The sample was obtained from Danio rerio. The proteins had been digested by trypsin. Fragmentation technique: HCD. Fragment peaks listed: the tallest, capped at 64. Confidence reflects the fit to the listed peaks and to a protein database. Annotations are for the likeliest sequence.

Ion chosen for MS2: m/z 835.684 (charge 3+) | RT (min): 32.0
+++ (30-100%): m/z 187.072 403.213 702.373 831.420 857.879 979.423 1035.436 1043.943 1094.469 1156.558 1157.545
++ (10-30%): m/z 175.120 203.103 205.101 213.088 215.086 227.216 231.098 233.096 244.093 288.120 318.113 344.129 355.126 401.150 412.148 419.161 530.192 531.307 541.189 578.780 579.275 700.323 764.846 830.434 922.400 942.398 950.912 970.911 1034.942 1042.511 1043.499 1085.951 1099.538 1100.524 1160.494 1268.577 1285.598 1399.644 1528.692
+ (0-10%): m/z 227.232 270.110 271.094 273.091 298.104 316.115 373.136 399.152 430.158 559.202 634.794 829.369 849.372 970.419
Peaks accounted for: 175.120 y1; 403.213 y3; 531.307 y4; 702.373 y6; 831.420 y7; 1043.499 y9; 1100.524 y10; 1157.545 y11; 579.275 y11²⁺; 1285.598 y12; 1399.644 y13; 700.323 y13²⁺; 1528.692 y14; 764.846 y14²⁺; 829.369 y15²⁺; 857.879 y16²⁺; 922.400 y17²⁺; 950.912 y18²⁺; 979.423 y19²⁺; 1043.943 y20²⁺; 1094.469 y21²⁺; 187.072 b2; 318.113 b3; 419.161 b4; 1268.577 y12-NH3; 634.794 y12-NH3²⁺; 849.372 y16-NH3²⁺; 942.398 y18-NH3²⁺; 970.419 y19-H2O²⁺; 970.911 y19-NH3²⁺; 1034.942 y20-H2O²⁺; 1035.436 y20-NH3²⁺; 1085.951 y21-NH3²⁺; 401.150 b4-H2O; 530.192 b5-H2O; 203.103 internal TE-CO; 205.101 internal MT-CO; 213.088 internal PD; 215.086 internal MT-H2O; 231.098 internal TE; 233.096 internal MT; 244.093 internal EN; 270.110 internal GPD; 288.120 internal TEG; 298.104 internal EGE-H2O; 316.115 internal EGE; 355.126 internal EEN-H2O; 373.136 internal EEN; 399.152 internal GPDQ[+0.9840]; 430.158 internal GEEN
Candidate sequences:
1) GEMTEGGEGEENQGGPDQ[+0.9840]GNKPMR | 55%
2) GEMTEGGEGEENQ[+0.9840]GGPDQGNKPMR | 30%
3) something unlisted | 15%
Organism: Danio rerio | Neutral mass: 2504.030 Da